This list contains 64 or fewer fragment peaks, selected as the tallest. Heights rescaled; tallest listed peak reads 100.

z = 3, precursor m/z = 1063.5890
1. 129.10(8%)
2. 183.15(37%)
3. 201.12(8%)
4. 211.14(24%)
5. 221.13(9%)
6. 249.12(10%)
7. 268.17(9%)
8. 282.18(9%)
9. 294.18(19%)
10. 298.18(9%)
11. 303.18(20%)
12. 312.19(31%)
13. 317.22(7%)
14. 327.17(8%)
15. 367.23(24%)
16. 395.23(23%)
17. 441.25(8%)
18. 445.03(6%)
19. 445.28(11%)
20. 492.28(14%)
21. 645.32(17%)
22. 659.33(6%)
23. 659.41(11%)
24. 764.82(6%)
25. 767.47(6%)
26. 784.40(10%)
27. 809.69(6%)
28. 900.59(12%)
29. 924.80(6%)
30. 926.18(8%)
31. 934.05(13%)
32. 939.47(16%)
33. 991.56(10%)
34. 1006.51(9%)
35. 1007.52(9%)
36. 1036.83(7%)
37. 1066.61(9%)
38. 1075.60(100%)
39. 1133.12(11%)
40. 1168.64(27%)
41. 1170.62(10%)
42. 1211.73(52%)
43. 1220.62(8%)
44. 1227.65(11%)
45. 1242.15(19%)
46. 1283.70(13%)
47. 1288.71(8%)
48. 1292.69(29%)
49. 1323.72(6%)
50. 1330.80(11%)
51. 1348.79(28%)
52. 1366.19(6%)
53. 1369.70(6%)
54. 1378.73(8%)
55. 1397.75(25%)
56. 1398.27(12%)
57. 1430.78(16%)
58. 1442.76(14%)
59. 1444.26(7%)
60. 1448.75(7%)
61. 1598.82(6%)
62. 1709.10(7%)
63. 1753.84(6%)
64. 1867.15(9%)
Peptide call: [-17.0265]-QGLLPLTFADPADYNKIHPVDKLTIQGLK
Reliability: very high, 99%
Bonds covered: 15 of 28; Precursor neutral mass: 3187.745 Da
Peak labels: 1075.60 = y19²⁺ | 1211.73 = y11 | 183.15 = LP-CO internal | 312.19 = PLT internal | 1292.69 = y23²⁺ | 1348.79 = y12 | 1168.64 = y21²⁺ | 1397.75 = y25²⁺ | 211.14 = LP internal | 367.23 = a4 | 395.23 = b4 | 1242.15 = y22²⁺ | 294.18 = PLT-H2O internal | 645.32 = PLTFAD internal | 492.28 = b5 | 934.05 = y16²⁺ | 1283.70 = y23-H2O²⁺ | 900.59 = y8 | 445.28 = y4 | 1133.12 = y20²⁺ | 659.41 = y6 | 1330.80 = y12-H2O | 991.56 = y17²⁺ | 249.12 = TF internal | 1066.61 = y19-H2O²⁺ | 221.13 = TF-CO internal | 129.10 = y1-H2O | 317.22 = y3

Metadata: This one is from Homo sapiens. Experimental condition: clinical group: histologically normal; time: fetal; material: heart; extract: basic reversed-phase peptide fractionation; method: basic reversed-phase fractionation, LTQ Orbitrap Elite; fraction: 16. Proteolysis: trypsin. The technique used to fragment the peptides was HCD.